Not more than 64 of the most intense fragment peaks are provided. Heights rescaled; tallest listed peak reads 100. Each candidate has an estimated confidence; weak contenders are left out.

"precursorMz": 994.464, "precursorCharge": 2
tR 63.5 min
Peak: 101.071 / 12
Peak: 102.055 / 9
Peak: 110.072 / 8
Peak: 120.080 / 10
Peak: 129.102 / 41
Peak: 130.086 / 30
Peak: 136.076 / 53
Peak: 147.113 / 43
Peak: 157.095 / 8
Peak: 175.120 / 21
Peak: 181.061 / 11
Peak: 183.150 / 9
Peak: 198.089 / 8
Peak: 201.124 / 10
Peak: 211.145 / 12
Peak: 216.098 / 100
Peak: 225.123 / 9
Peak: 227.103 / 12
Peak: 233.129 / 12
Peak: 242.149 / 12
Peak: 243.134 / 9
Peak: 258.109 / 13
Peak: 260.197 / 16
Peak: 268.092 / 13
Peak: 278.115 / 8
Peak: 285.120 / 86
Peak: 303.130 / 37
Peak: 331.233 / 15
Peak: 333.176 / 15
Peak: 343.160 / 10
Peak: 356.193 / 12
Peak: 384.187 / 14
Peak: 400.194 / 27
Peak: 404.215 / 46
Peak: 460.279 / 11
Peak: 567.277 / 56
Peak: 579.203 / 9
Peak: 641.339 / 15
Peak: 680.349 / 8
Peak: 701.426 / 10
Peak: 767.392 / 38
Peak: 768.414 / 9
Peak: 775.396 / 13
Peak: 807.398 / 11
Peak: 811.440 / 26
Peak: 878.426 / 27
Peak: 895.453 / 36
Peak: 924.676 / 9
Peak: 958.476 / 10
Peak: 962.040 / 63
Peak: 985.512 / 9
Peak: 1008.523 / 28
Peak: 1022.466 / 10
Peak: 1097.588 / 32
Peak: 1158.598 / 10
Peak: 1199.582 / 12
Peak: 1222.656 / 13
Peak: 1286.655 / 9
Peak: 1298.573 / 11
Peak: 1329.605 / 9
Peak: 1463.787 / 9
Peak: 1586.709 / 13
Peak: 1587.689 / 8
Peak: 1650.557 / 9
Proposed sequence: SQSVN[+0.9840]GYNEIQSLYAGEK
Estimated confidence: high, 90%
Also possible: SQSVNGYN[+0.9840]EIQSLYAGEK (very low, 5%)
Too few site-determining ions to place the modification firmly.
Source protein: Centrosomal protein of 152 kDa (CEP152, O94986)
Position in protein: 83-100
Residues whose order the peaks leave open: S1-Q2, V4-E9, S12-L13, G16-E17
Interpreted peaks (best match):
| m/z | ion |
|---|---|
| 101.07 | immonium Q |
| 102.06 | immonium E |
| 129.10 | y1-H2O |
| 130.09 | y1-NH3 |
| 136.08 | immonium Y |
| 147.11 | y1 |
| 198.09 | b2-H2O |
| 201.12 | SL internal |
| 216.10 | b2 |
| 225.12 | EI-H2O internal |
| 242.15 | IQ internal |
| 243.13 | EI internal |
| 258.11 | AGE internal |
| 278.12 | YN internal |
| 285.12 | b3-H2O |
| 303.13 | b3 |
| 333.18 | y3 |
| 384.19 | b4-H2O |
| 404.22 | y4 |
| 567.28 | y5 |
| 767.39 | y7 |
| 878.43 | y8-NH3 |
| 895.45 | y8 |
| 1008.52 | y9 |

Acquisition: Taxonomy: Homo sapiens. The sample: material: purified centrosomes; extract: centrosome fraction; method: nanoLC-MS/MS, Q Exactive. The proteins underwent trypsin digestion. Acquired with HCD fragmentation.